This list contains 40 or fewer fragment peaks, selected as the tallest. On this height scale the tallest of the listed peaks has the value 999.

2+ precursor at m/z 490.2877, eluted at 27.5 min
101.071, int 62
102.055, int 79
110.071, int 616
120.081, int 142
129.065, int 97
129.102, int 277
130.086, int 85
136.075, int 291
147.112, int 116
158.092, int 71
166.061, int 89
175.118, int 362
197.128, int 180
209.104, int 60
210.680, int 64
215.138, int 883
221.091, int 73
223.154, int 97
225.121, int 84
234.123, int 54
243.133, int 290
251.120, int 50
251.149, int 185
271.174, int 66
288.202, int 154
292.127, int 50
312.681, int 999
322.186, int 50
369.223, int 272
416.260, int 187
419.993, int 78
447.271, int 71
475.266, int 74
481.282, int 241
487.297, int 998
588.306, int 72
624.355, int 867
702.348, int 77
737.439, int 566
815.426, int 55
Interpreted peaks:
mz,ion
312.681,y_5^2+
487.297,y_4
215.138,a_2
624.355,y_5
110.071,imm(H)
737.439,y_6
175.118,y_1
243.133,b_2
369.223,y_6^2+
481.282,parent-H2O^2+
416.260,y_3
251.149,int LH
288.202,y_2
223.154,int LH-CO
225.121,b_2-H2O
102.055,a_1
475.266,b_4-H2O
158.092,y_1-NH3
271.174,y_2-NH3
101.071,imm(Q)
209.104,int HA
322.186,int LHA
Peptide call: EILHAQLR
Confidence: near certain, 99%
Elemental formula: C43H74N14O12 | Monoisotopic mass: 978.5611 Da | Precursor mass error: -0.2 ppm | Intensity explained: 79% | Cleavages seen: 6 of 7 | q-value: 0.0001 | Measured neutral mass: 978.561 Da

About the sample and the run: Proteolysis: trypsin. Which instrument? Q Exactive HF.